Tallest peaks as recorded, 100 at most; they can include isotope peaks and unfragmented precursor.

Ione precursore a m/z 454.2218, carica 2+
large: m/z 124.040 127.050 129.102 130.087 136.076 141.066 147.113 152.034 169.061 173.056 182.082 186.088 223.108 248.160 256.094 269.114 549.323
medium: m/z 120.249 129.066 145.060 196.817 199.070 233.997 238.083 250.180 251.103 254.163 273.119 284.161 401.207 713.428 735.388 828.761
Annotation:
147.11: y(1)
248.16: y(2)
549.32: y(5)
735.39: y(7)
173.06: b(2)
129.10: y(1)-H2O
130.09: y(1)-NH3
145.06: a(2)
Possible peptides:
#1 GDGESTLTK (confidence 99%)
Share of listed intensity explained: 26%
Cleavages seen: 4 of 8
Measured neutral mass: 906.429 Da
Termini: one end was not made by the enzyme
Order taken from the database: G1-D2, G3-E4, S5-L7

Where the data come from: Recorded for this sample: material: conidial surface peptides (trypsin shaving); medium: potato dextrose agar. Peptides were produced with trypsin as the protease. The mass spectrometer was Q Exactive HF.